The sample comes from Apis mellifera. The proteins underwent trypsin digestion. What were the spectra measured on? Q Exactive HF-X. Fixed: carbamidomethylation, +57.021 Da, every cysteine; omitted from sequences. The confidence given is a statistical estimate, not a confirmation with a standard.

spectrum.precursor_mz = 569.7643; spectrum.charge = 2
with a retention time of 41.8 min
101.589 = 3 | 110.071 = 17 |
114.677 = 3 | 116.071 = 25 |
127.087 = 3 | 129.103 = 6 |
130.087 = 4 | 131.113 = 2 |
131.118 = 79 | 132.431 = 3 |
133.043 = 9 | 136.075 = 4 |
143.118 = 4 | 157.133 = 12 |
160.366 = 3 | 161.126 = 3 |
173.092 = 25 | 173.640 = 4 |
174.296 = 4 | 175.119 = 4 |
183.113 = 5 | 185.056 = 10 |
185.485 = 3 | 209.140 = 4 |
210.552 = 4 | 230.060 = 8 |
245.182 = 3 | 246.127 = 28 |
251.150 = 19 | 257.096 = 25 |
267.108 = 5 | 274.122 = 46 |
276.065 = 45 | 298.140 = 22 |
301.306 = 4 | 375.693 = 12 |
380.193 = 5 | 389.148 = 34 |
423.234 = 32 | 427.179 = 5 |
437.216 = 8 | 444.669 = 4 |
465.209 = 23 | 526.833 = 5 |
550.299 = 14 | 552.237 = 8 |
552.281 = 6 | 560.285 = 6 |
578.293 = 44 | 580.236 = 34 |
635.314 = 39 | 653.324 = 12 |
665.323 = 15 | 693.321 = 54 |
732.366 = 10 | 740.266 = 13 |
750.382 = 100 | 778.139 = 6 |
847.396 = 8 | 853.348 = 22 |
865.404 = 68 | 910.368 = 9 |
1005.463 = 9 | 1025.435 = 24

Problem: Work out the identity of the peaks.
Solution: 116.071 y1+ | 173.092 y2+ | 423.234 y4+ | 552.281 y5+ | 653.324 y6+ | 750.382 y7+ | 375.693 y7++ | 865.404 y8+ | 1025.435 y9+ | 274.122 b2+ | 389.148 b3+ | 853.348 b7+ | 427.179 b7++ | 635.314 y6-H2O+ | 732.366 y7-H2O+ | 847.396 y8-H2O+ | 246.127 a2+ | 251.150 int. HL | 267.108 int. EH | 276.065 int. CD | 380.193 int. EHL | 437.216 int. EHLG | 465.209 int. PTEH | 578.293 int. PTEHL | 110.071 immonium H | 133.043 immonium C(cam)

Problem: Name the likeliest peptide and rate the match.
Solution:
#1 LCDPTEHLGP (99%)

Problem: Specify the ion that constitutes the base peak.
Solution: m/z 750.382 = y7+; the last 7 residues (PTEHLGP), charge 1+.

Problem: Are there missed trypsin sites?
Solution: Count: 0.

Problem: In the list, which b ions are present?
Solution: b2, b3 and b7.

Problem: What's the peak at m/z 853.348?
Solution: It is b7+ at m/z 853.348: the first 7 residues (LCDPTEH), charge 1+.